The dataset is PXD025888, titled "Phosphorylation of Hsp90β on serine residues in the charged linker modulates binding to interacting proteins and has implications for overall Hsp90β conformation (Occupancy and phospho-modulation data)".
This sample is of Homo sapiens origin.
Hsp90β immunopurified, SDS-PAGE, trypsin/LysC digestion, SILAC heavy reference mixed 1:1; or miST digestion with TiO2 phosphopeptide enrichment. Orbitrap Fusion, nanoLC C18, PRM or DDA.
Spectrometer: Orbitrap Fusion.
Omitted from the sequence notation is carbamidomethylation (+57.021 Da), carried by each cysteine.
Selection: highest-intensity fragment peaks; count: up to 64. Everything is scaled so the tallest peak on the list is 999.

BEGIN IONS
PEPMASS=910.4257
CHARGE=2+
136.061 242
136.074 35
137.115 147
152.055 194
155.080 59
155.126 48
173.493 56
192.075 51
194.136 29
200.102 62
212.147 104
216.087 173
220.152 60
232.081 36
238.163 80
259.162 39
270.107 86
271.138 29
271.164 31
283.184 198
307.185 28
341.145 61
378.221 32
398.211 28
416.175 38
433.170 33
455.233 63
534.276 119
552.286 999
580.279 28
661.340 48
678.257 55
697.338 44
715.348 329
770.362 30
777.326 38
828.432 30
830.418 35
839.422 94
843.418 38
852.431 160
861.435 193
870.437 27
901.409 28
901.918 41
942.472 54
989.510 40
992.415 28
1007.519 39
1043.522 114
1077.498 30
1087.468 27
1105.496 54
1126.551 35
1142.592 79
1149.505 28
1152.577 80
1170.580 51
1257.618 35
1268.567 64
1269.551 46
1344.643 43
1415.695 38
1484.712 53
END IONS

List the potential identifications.
K(+8)TS(ph)ASDVTNIYPGDAGK(+8) - highly likely

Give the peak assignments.
136.074 = immonium Y, 137.115 = y1-18, 155.080 = int PG, 155.126 = y1, 194.136 = y2-18, 212.147 = y2, 220.152 = b2-18, 238.163 = b2, 270.107 = int PGD, 283.184 = y3, 307.185 = b3-98, 341.145 = int PGDA, 378.221 = b4-98, 398.211 = y4, 433.170 = int YPGD, 455.233 = y5, 534.276 = y6-18, 552.286 = y6, 580.279 = b6-98, 678.257 = b6, 697.338 = y7-18, 715.348 = y7, 777.326 = b7, 828.432 = y8, 861.435 = precursor-98(2+), 901.409 = precursor-18(2+), 901.918 = precursor-17(2+), 942.472 = y9, 992.415 = b9, 1007.519 = b10-98, 1043.522 = y10, 1077.498 = a10, 1105.496 = b10, 1142.592 = y11, 1170.580 = b11-98, 1257.618 = y12, 1268.567 = b11, 1269.551 = b11 13C, 1344.643 = y13, 1415.695 = y14, 1484.712 = y15-98